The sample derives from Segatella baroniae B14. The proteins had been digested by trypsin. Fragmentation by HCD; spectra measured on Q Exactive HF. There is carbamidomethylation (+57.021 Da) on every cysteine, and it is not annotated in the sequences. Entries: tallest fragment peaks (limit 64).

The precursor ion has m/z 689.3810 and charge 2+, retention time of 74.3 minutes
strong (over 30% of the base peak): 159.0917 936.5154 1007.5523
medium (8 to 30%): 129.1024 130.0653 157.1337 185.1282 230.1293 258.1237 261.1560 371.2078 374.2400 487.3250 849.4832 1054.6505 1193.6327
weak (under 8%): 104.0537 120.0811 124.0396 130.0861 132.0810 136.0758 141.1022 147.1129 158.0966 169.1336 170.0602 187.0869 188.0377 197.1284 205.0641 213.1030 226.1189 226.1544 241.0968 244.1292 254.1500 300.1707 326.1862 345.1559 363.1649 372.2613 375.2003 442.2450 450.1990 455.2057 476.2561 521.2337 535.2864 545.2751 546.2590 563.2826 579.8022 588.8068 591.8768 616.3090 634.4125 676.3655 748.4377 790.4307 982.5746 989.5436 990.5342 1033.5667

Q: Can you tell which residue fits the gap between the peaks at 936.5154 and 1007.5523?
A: The gap is 71.0369, which matches alanine (A), residue mass 71.0371.

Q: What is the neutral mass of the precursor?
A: First m/z − 1.00728, then × 2: 1376.747 Da.

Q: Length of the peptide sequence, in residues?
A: The peptide has 12 residues.

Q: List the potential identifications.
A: {"ALWASTNFLINK": 0.99}

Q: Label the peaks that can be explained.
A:
147.1129	y1
261.1560	y2
374.2400	y3
487.3250	y4
748.4377	y6
849.4832	y7
936.5154	y8
1007.5523	y9
1193.6327	y10
185.1282	b2
371.2078	b3
442.2450	b4
129.1024	y1-H2O
130.0861	y1-NH3
244.1292	y2-NH3
989.5436	y9-H2O
990.5342	y9-NH3
588.8068	y10-NH3++
157.1337	a2
230.1293	internal WA-CO
258.1237	internal WA
300.1707	internal LW
345.1559	internal WAS
363.1649	internal TNF
375.2003	internal NFL
450.1990	internal STNF
120.0811	imm F
159.0917	imm W

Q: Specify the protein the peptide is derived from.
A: Outer membrane protein (PBR_0332, D8DXY3), residues 920 to 931.

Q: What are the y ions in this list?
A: y1, y2, y3, y4, y6, y7, y8, y9 and y10.

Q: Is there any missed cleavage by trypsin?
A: No site was missed.

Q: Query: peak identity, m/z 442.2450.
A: m/z 442.2450 is labelled b4, which refers to the first 4 residues (ALWA), charge 1+.